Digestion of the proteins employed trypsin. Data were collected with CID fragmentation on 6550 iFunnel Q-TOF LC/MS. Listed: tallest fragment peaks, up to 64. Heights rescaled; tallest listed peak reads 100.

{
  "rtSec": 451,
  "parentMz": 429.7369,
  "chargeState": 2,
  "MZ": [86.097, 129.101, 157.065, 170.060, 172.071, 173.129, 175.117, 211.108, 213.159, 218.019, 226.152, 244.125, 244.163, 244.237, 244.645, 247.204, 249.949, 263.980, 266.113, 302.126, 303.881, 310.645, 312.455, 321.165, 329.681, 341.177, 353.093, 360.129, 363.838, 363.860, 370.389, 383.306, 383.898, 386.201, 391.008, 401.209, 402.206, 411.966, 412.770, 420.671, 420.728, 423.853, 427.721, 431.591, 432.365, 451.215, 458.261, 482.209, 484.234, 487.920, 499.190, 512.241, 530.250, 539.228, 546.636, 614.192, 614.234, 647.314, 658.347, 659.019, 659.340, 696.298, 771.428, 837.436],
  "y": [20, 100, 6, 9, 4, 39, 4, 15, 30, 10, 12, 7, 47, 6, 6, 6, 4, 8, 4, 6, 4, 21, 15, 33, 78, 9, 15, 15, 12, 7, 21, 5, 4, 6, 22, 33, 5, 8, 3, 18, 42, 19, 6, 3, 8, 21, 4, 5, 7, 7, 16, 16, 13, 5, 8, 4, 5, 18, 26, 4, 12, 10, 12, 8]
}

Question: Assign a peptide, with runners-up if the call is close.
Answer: SLKEPER
Certainty: 95%

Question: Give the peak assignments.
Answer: immonium L/I = 86.097 | a2 = 173.129 | y1 = 175.117 | y5-NH3++ = 321.165 | y5++ = 329.681 | y3 = 401.209 | parent-H2O++ = 420.728 | b4 = 458.261 | int. KEPE = 484.234 | y4-H2O = 512.241 | y4 = 530.250 | y5 = 658.347 | y6 = 771.428

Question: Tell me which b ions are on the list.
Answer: b4.

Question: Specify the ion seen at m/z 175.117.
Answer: The ion y1 accounts for m/z 175.117: the last residue (R), charge 1+.

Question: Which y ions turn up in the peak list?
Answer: y1, y3, y4, y5 and y6.

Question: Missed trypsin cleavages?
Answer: Missed cleavage count: 1; located after K3.